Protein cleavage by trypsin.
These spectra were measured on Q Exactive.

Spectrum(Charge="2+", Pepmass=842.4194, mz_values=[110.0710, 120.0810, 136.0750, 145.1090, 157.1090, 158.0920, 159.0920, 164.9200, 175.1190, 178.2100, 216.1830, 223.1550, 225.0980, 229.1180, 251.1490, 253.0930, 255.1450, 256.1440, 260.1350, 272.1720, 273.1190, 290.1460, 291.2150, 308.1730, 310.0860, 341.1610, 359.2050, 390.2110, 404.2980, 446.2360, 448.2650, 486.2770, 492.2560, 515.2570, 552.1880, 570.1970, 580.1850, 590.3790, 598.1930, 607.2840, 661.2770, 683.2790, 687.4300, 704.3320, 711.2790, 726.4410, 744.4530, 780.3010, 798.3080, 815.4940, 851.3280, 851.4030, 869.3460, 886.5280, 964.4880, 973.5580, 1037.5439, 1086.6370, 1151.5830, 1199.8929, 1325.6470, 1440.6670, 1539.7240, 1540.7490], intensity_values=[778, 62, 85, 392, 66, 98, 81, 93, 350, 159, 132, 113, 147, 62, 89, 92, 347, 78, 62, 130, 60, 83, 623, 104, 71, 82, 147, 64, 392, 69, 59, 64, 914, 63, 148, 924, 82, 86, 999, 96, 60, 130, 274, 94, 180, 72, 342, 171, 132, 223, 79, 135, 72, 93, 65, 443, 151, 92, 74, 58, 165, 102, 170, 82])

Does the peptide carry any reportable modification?
Yes, the peptide carries an iTRAQ 4-plex tag on the N-terminus.

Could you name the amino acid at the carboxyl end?
Arginine [R].

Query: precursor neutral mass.
First m/z − 1.00728, then × 2: 1682.824 Da.

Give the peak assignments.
{"175.12": "y1", "272.17": "y2", "492.26": "y4", "607.28": "y5", "1037.54": "y9", "1151.58": "y10", "1325.65": "y12", "1440.67": "y13", "359.21": "b2", "446.24": "b3", "704.33": "b6", "851.40": "b7", "964.49": "b8", "157.11": "y1-H2O", "158.09": "y1-NH3", "255.15": "y2-NH3", "515.26": "b4-H2O", "216.18": "a1", "120.08": "F immonium", "136.08": "Y immonium", "145.11": "whole tag"}

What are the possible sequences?
(+144.10)-VDSSNGFLIDGYPR
Reliability: fairly confident, 90%

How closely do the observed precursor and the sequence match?
The error is -8.5 ppm relative to the theoretical m/z of 842.4266.

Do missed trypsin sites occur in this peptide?
There are none.

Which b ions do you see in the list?
b2, b3, b6, b7 and b8.

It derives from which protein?
Adenylate kinase isoenzyme 1 (Ak1, Q9R0Y5), residues 84 to 97.